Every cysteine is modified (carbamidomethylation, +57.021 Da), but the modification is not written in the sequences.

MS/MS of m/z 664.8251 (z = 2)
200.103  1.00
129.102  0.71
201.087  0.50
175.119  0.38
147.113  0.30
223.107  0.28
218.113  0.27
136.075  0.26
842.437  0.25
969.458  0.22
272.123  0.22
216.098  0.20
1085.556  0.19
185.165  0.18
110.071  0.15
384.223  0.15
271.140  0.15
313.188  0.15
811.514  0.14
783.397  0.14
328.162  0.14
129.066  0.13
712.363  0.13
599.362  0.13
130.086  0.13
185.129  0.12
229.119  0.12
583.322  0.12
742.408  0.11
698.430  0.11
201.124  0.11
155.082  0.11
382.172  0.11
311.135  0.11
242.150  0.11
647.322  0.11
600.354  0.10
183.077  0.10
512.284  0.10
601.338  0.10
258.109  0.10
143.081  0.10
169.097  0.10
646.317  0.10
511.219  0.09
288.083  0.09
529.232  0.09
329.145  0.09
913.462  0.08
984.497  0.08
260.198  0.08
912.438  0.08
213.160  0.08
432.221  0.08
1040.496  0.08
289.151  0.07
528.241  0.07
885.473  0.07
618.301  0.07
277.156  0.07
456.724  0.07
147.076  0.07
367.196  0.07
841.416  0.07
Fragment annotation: y2 218.11 | y3 289.15 | b2 185.13 | b3 313.19 | b4 384.22 | b5 512.28 | b6 583.32 | b7 712.36 | b8 783.40 | b9 912.44 | b10 969.46 | b11 1040.50 | y2-H2O 200.10 | y2-NH3 201.09 | y3-H2O 271.14 | y3-NH3 272.12 | y6-H2O 528.24 | y6-NH3 529.23 | b4-NH3 367.20 | internal AEG 258.11 | internal QAE-H2O 311.14 | internal QAQ 328.16 | internal QAE 329.15
Proposed sequence: LAQAQAEAEGAAQA (0.99)
Molecular formula: C54H89N17O22
Error: -0.9 ppm
Intensity explained: 41%
Backbone bonds with an ion: 11 of 13
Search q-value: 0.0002
Order taken from the database: L1-A2, Q13-A14

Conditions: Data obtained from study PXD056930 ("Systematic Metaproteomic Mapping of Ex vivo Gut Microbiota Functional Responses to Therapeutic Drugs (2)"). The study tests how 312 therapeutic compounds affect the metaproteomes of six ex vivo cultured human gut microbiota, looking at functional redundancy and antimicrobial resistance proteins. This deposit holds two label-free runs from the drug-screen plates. Recorded for this sample: organism: human gut metagenome; material: feces (ex vivo cultured gut microbiota). The sample was digested using trypsin. Note that the data were acquired on Orbitrap Exploris 480 with HCD fragmentation.